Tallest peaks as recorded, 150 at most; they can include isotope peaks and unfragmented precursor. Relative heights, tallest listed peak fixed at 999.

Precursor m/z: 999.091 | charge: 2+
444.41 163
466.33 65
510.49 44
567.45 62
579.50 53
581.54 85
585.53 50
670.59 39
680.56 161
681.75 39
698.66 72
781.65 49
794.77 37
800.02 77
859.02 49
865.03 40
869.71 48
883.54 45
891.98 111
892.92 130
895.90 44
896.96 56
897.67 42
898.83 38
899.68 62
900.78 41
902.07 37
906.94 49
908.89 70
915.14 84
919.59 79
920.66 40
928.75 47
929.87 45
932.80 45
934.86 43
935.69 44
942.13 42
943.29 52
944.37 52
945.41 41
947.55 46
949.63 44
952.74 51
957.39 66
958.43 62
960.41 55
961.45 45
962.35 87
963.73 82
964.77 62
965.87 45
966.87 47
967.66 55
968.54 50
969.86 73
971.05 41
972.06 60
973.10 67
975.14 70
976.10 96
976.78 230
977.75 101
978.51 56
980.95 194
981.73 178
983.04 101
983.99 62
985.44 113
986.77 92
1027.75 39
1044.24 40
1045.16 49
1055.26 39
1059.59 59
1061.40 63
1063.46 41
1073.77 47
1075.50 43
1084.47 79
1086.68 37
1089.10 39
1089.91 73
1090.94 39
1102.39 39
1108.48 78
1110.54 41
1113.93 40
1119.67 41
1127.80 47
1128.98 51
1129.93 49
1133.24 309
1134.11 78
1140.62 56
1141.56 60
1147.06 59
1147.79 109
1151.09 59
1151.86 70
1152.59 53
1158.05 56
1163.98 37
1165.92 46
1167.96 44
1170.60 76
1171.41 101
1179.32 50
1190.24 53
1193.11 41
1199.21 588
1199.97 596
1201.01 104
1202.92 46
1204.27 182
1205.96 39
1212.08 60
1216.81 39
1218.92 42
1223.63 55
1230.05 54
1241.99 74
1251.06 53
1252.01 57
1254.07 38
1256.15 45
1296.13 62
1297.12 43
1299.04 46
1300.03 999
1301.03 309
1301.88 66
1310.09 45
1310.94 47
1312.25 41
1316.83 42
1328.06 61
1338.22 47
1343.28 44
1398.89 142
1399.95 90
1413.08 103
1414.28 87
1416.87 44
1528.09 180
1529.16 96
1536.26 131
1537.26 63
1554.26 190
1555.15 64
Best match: VGLTVDIPILGNFTIPLSK (0.90)
PTMs: none
Molecular formula: C94H157N21O26
Theoretical neutral mass: 1996.1609 Da
Intensity explained: 27%
Measured neutral mass: 1996.167 Da
Peak annotations: 444.41 y4, 976.78 y9, 1089.91 y10 +L, 1202.92 y11 +I, 1300.03 y12 +P, 1413.08 y13 +I, 1528.09 y14 +D, 585.53 b6, 698.66 b7 +I, 908.89 b9 +PI, 1554.26 b15, 567.45 b6-H2O, 680.56 b7-H2O, 1536.26 b15-H2O, 670.59 a7, 681.75 b7-H2O M+1, 977.75 y9 M+1, 1090.94 y10 M+1, 1301.03 y12 M+1, 1414.28 y13 M+1, 1529.16 y14 M+1, 1537.26 b15-H2O M+1, 1555.15 b15 M+1

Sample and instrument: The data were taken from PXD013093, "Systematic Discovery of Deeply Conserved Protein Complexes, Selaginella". organism=Selaginella moellendorffii. The proteins underwent trypsin digestion. Which instrument? Orbitrap Fusion Lumos. Fragment masses are of low resolution, good to about 0.5 m/z.